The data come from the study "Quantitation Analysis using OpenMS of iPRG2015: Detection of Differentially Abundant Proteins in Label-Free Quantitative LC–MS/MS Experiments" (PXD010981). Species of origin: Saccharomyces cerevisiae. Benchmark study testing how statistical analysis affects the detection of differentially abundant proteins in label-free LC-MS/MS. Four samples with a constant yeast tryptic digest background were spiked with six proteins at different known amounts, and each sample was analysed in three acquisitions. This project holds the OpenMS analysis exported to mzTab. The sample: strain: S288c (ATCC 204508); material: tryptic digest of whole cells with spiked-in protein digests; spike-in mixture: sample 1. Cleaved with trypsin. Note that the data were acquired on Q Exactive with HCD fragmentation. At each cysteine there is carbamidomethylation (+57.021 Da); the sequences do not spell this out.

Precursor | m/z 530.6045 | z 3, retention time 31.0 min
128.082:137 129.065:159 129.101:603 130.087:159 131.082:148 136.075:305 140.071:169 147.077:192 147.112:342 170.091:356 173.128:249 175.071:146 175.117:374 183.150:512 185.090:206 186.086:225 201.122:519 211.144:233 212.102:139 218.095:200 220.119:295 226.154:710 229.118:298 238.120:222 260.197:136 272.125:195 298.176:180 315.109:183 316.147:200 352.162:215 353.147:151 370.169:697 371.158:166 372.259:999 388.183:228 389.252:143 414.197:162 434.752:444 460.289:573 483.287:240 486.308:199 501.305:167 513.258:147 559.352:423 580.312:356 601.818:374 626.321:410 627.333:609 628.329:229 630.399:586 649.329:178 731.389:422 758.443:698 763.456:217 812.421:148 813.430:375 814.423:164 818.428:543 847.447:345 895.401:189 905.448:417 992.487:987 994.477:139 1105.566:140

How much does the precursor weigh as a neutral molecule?
(m/z − 1.00728) × 3 = 1588.792 Da.

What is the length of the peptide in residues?
The peptide has 15 residues.

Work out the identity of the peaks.
y1 +K (147.112); y3 +PK (372.259); y4 +E (501.305); y6 +TE (731.389); y7 +S (818.428); y8 +S (905.448); y9 +S (992.487); y10 +L (1105.566); y11++ +P (601.818); b4 (388.183); y1-H2O (129.101); y1-NH3 (130.087); y4-H2O (483.287); b2-H2O (212.102); b4-H2O (370.169); b4-NH3 (371.158); b6-H2O (580.312); int SPL (298.176)

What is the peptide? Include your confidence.
1. QTASPLSSSTEEPKK, probability 0.99

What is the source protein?
Cruciform DNA-recognizing protein 1 (CRP1, P38845), residues 437 to 451.

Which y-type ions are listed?
y1, y3, y4, y6, y7, y8, y9, y10 and y11.

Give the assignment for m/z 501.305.
You are looking at y4 at m/z 501.305, which corresponds to the last 4 residues (EPKK), charge 1+.

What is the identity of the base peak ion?
The annotation at m/z 372.259 is y3, which stands for the last 3 residues (PKK), charge 1+.